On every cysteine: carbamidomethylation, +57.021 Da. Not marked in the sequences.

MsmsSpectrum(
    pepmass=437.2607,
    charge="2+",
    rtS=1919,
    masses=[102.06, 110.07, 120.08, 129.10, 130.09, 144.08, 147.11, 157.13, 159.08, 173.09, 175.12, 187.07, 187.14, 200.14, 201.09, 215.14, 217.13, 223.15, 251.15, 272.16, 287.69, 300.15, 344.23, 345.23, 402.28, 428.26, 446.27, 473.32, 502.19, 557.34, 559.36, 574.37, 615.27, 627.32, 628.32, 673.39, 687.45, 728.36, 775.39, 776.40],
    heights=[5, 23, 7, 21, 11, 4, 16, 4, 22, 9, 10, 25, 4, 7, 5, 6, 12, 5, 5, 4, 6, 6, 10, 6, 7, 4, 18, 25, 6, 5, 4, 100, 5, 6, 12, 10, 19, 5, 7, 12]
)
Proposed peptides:
* DAITAVRK, probability 99%
Modifications: none | Theoretical neutral mass: 872.5080 Da | Error: -1.3 ppm | Intensity explained: 63% | Bonds covered: 5 of 7 | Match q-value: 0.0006 | From protein: Collagen alpha-3(VI) chain (Col6a3, E9PWQ3) | Residues: 506-513 | Observed mass: 872.507 Da | Residues whose order the peaks leave open: D1-A2, V6-R7
Ions assigned: 129.10 = y1-H2O, 130.09 = y1-NH3, 147.11 = y1, 159.08 = a2, 173.09 = int. TA, 187.07 = b2, 187.14 = int. IT-CO, 215.14 = int. IT, 272.16 = a3, 287.69 = y5 2+, 300.15 = b3, 344.23 = y6 2+, 402.28 = y3, 428.26 = prec-H2O 2+, 473.32 = y4, 557.34 = y5-NH3, 574.37 = y5, 687.45 = y6

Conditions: The material is from Mus musculus. Sample details: genotype: wild type; material: spleen; extract: integral membrane fraction (carbonate-extracted); time: adult. The proteins underwent trypsin digestion.